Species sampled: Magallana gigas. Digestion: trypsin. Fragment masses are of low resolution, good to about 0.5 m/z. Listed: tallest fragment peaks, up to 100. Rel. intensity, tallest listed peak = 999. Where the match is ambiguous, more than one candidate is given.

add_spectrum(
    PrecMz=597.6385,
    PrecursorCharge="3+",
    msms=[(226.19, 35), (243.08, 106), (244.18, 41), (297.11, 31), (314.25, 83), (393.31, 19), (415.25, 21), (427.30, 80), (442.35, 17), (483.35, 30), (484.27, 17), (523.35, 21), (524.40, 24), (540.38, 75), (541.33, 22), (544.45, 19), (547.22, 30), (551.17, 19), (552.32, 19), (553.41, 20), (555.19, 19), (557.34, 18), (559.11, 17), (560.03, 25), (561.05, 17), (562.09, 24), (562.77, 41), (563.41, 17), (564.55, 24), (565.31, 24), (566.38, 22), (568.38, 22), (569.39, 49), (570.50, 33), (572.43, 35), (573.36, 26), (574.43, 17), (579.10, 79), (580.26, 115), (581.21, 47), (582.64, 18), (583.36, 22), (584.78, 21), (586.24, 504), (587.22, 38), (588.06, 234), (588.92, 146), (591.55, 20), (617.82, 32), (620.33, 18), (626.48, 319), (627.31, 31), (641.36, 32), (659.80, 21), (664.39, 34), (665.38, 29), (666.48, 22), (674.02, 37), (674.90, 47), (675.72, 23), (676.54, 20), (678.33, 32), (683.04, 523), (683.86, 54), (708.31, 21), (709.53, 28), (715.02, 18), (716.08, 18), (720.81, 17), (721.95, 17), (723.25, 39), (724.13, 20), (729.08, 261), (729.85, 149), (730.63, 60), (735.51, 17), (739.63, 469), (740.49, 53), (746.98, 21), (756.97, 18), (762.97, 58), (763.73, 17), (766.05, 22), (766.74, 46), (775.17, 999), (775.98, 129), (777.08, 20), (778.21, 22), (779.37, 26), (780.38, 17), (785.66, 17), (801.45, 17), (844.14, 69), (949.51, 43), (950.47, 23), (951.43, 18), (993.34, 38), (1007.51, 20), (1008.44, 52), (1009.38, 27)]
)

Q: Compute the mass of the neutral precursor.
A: Mass (neutral) 1789.894 Da, computed as (m/z − 1.00728) × 3.

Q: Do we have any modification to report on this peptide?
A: Negative.

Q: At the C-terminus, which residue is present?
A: Lysine, written K.

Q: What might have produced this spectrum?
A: {"NQAIIGDNGSLEHPTPK": "almost certain"}

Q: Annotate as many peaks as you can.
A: y(15)++ 775.17; y(13)++ 683.04; y(14)++ 739.63; y(12)++ 626.48; b(6)-NH3 580.26; b(2) 243.08; b(3) 314.25; b(4) 427.30; b(6)-NH3 isotope 581.21; y(6) 708.31

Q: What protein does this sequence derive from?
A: Neurobeachin (CGI_10022554, K1QW39), residues 634 to 650; number of other genes with the same peptide: 4.